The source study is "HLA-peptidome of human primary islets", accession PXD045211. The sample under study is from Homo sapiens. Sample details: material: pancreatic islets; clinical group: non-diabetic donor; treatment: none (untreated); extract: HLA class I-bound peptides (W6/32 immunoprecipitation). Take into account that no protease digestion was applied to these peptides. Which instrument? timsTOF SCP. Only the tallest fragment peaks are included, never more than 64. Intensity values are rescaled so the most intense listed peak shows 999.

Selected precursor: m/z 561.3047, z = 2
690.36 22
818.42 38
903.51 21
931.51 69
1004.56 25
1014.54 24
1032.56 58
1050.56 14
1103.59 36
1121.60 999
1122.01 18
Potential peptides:
1. FEREKQLTA - very strong
Modifications: none
Chemical formula: C49H80N14O16
Explained intensity: 95%
Cleavages seen: 4 of 8
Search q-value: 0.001
Organism: Homo sapiens
Precursor neutral mass: 1120.595 Da
Residues the ladder does not order: F1-K5
Fragment ions: 690.36 b5; 818.42 b6; 931.51 b7; 1032.56 b8; 1014.54 b8-H2O; 903.51 a7; 1004.56 a8; 1121.60 prec